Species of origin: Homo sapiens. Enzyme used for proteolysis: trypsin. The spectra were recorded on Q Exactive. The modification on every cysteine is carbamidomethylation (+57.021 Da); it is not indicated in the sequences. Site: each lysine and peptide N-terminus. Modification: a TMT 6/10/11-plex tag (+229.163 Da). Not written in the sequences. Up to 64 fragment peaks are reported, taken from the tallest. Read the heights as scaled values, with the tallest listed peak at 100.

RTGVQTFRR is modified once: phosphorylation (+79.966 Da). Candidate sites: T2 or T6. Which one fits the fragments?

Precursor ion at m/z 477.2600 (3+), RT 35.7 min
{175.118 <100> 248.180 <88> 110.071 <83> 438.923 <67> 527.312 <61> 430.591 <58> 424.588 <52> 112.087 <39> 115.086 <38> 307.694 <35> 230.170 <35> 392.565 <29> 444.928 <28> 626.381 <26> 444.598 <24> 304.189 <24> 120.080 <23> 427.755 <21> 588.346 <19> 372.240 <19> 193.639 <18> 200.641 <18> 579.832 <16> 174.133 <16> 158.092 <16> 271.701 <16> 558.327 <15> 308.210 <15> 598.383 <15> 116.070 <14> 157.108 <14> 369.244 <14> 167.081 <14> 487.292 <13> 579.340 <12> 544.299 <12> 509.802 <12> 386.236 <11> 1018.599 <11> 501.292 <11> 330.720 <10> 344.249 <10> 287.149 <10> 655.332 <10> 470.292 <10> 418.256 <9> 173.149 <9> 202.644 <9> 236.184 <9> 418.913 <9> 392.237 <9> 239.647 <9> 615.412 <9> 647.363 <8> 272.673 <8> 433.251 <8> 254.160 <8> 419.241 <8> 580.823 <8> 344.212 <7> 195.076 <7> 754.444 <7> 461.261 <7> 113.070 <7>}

It is on T6, making the peptide RTGVQT(+79.97)FRR. Agreement with b3^2 at 272.673 and b5^2 at 386.236 is found for T6 but not for T2.

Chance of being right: 99%
Interpreted peaks:
imm R-NH3 112.087
imm F 120.080
y1-H2O 157.108
y1-NH3 158.092
y1 175.118
b1^2 193.639
tag ion 230.170
y3^2 239.647
b3^2 272.673
b5^2 386.236
b6-H3PO4^2 427.755
precursor-H3PO4^3 444.598
precursor-H3PO4^3 M+1 444.928
y3-NH3 461.261
b2-NH3 470.292
b7-H3PO4^2 501.292
b3-NH3 527.312
b8-H3PO4^2 579.340
b4-NH3 626.381
b5-NH3 754.444